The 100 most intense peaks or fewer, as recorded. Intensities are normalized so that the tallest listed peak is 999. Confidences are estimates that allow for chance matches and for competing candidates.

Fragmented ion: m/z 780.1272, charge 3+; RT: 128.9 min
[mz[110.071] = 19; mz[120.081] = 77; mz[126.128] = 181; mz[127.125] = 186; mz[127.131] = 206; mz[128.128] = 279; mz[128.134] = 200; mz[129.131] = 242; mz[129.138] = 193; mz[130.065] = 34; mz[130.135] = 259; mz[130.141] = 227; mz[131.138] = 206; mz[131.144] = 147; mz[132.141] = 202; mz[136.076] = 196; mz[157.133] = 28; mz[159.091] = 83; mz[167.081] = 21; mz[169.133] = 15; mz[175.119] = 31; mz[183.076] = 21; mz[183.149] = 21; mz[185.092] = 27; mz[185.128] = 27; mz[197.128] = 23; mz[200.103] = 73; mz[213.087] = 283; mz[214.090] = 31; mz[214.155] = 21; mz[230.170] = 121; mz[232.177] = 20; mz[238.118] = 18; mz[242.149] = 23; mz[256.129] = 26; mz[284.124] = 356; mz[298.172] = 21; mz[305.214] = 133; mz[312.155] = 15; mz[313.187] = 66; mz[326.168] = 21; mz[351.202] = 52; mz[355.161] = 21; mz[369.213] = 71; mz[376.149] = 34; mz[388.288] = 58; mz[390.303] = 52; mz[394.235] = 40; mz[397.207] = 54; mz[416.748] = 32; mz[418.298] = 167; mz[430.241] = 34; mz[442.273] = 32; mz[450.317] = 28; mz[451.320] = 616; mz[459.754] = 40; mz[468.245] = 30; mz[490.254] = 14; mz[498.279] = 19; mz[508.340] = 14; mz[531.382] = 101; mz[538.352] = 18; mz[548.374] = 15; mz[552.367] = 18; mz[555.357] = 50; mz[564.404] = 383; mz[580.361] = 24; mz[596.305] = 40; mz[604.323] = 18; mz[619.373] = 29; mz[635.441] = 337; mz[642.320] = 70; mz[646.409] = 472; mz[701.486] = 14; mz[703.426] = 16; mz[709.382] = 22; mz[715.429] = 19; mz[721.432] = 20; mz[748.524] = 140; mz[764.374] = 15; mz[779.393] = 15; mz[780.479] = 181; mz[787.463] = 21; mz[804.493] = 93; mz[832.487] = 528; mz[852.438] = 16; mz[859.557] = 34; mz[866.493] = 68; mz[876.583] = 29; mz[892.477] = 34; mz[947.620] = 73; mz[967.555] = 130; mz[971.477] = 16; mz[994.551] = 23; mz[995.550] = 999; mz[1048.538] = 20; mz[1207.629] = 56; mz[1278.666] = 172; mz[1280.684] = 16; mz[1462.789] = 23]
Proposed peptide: [TMTpro]-IIDWYPDAIAQLALK[TMTpro]
How sure: high, 99%
Formula: C99[13C]14H178N20[15N]4O28 | Calculated monoisotopic mass: 2337.3593 Da | Matched intensity: 83% | Backbone bonds with an ion: 13 of 14 | Residues the ladder does not order: P6-D7
Peaks accounted for: 451.32 y1 | 564.40 y2 | 635.44 y3 | 748.52 y4 | 876.58 y5 | 947.62 y6 | 418.30 b1 | 531.38 b2 | 646.41 b3 | 832.49 b4 | 995.55 b5 | 1207.63 b7 | 1278.67 b8 | 1462.79 b10 | 859.56 y5-NH3 | 390.30 a1 | 804.49 a4 | 967.56 a5 | 157.13 internal AI-CO | 185.09 internal PD-CO | 185.13 internal AI | 200.10 internal AQ | 213.09 internal PD | 214.16 internal QL-CO | 242.15 internal QL | 284.12 internal PDA | 313.19 internal IAQ | 376.15 internal YPD | 397.21 internal PDAI | 468.25 internal PDAIA | 596.31 internal PDAIAQ | 136.08 Y immonium | 159.09 W immonium | 305.21 intact tag | 126.13 reporter ion | 127.13 reporter ion | 127.13 reporter ion | 128.13 reporter ion | 128.13 reporter ion | 129.13 reporter ion | 129.14 reporter ion | 130.14 reporter ion | 130.14 reporter ion | 131.14 reporter ion | 131.14 reporter ion | 132.14 reporter ion | 214.09 internal PD M+1

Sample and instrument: The sample derives from Mus musculus. Recorded for this sample: material: chondrocytes; extract: total protein (unenriched); fraction: 07. Digested with trypsin. Source instrument: Orbitrap Fusion Lumos.